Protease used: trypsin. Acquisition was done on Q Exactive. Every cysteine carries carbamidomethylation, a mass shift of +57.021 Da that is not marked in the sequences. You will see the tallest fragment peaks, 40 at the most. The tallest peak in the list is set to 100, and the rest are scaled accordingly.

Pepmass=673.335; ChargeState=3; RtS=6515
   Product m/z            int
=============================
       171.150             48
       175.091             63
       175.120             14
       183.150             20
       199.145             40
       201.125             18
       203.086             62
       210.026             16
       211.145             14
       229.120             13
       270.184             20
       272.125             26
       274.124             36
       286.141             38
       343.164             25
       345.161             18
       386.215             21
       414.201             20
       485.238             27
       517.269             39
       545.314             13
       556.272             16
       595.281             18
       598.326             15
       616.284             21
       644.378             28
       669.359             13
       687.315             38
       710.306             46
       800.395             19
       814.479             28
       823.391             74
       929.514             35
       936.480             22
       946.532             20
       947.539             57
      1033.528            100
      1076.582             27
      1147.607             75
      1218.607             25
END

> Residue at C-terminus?
Lysine (K).

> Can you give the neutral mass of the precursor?
Evaluating 3 × (m/z − 1.00728) gives 2016.983 Da.

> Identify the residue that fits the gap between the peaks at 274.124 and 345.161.
A difference of 71.037 is observed; it matches alanine (A), residue mass 71.037.

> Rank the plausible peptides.
AMAAAEAAIANPLLDETSMK (0.99)

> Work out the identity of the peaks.
  175.091 a2
  183.150 internal PL-28
  201.125 internal LD-28
  203.086 b2
  211.145 internal PL
  229.120 internal LD
  272.125 internal AAE
  274.124 b3
  343.164 internal AAAE
  345.161 b4
  517.269 y9^2+
  595.281 y5
  616.284 b7
  687.315 b8
  710.306 y6
  800.395 b9
  823.391 y7
  936.480 y8
  1033.528 y9
  1218.607 y11